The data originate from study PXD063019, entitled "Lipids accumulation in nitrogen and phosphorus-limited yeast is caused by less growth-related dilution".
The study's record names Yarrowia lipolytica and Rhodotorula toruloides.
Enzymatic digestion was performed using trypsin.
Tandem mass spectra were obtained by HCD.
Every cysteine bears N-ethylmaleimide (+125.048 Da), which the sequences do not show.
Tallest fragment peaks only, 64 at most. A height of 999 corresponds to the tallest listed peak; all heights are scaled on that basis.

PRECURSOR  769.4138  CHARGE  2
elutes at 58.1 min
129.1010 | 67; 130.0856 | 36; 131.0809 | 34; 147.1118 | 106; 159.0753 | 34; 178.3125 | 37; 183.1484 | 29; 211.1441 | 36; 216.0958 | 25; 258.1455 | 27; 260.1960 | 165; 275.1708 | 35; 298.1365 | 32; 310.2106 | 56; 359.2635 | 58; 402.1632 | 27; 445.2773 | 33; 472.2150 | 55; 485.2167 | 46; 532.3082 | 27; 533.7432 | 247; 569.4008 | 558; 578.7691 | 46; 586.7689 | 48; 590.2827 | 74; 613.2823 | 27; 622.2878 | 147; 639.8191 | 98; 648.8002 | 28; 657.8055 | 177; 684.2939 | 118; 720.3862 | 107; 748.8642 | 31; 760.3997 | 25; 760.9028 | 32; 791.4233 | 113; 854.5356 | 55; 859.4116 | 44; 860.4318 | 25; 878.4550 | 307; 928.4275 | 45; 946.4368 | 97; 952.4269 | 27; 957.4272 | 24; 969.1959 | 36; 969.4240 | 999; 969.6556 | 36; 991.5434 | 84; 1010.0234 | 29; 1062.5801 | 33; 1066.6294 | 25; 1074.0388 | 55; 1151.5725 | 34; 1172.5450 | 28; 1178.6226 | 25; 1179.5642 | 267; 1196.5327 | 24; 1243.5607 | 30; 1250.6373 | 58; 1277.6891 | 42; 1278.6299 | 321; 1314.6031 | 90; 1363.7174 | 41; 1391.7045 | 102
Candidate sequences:
1) RGEEPDLGDPLVIK (0.99)
PTMs: none
Bonds covered: 7 of 13
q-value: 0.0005
Ion assignments: {"y1-H2O": 129.1010, "y1-NH3": 130.0856, "y1": 147.1118, "int PL-CO": 183.1484, "int PL": 211.1441, "y2": 260.1960, "int PLV": 310.2106, "y3": 359.2635, "b4": 472.2150, "b9^2+": 485.2167, "b10^2+": 533.7432, "y5": 569.4008, "b11^2+": 590.2827, "b12^2+": 639.8191, "b6": 684.2939, "precursor-H2O^2+": 760.3997, "precursor-NH3^2+": 760.9028, "y8": 854.5356, "b9": 969.4240, "a11": 1151.5725, "y11-NH3": 1178.6226, "b11": 1179.5642, "a12": 1250.6373, "b12": 1278.6299, "y13-H2O": 1363.7174, "b13": 1391.7045}